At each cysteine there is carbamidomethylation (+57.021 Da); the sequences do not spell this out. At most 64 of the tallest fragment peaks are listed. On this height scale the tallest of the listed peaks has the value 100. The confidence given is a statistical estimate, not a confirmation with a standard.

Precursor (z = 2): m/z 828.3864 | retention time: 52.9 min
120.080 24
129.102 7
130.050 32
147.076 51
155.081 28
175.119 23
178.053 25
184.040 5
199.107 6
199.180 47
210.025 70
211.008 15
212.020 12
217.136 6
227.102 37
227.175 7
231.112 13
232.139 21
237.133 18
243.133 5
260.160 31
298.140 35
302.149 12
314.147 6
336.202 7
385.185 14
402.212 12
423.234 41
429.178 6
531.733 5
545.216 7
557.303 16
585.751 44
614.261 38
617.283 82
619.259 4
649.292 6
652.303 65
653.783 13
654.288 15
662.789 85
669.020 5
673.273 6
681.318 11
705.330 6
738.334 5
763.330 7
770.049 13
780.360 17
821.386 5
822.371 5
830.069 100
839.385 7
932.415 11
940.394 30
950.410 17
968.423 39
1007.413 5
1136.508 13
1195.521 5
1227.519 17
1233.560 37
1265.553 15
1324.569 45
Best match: VHVSEEGTEPEAMLQ (very high, 99%)
Modifications: none
Formula: C69H110N18O27S
Mass error: +4.5 ppm
Explained intensity: 20%
Neutral mass: 1654.758 Da
Order not shown by the fragments: V1-H2, P10-A12
Interpreted peaks: 147.08 is y1 +Q, 260.16 is y2 +L, 237.13 is b2 +VH, 336.20 is b3 +V, 423.23 is b4 +S, 681.32 is b6 +EE, 738.33 is b7 +G, 839.39 is b8 +T, 968.42 is b9 +E, 1265.55 is b12 +PEA, 130.05 is y1-NH3, 243.13 is y2-NH3, 821.39 is b8-H2O, 950.41 is b9-H2O

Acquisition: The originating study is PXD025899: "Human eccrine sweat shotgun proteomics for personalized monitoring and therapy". Origin (species): Homo sapiens. Sample details: run type: pooled QC. Peptides were generated by digestion with trypsin. Which instrument and fragmentation? Q Exactive Plus and HCD.